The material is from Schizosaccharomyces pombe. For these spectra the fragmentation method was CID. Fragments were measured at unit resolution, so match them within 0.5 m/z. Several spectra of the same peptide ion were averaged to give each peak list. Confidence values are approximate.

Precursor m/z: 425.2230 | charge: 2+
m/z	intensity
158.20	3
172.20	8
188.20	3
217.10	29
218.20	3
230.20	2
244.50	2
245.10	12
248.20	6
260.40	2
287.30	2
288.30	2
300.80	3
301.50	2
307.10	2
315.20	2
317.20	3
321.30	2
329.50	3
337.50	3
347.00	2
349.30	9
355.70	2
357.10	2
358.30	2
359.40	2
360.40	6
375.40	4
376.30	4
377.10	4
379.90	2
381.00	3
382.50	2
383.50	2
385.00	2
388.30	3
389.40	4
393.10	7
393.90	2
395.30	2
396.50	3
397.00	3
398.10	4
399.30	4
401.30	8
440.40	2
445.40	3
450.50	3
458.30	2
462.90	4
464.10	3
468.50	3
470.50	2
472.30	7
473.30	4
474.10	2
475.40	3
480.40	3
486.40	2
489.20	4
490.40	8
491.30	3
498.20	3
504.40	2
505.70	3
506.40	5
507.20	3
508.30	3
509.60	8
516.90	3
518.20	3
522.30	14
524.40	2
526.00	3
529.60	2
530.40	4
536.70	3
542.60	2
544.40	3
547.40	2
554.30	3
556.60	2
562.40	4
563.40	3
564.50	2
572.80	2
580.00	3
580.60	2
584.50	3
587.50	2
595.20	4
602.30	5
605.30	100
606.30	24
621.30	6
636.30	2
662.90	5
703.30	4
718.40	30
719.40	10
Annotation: 248.20 y2 +TK | 605.30 y5 +DLE | 718.40 y6 +L | 245.10 b2 +ML | 602.30 b5 +DLE | 703.30 b6 +T | 472.30 y4-H2O | 217.10 a2 | 606.30 y5 isotope | 719.40 y6 isotope
First choice: MLDLETK (99%)
Elemental formula: C36H64N8O13S; Calculated mass: 848.4314 Da; Matched intensity: 43%; Backbone bonds with an ion: 4 of 6; Source protein: Putative nucleosome assembly protein C2D10.11C (SPBC2D10.11c, P78920); Protein positions: 116-122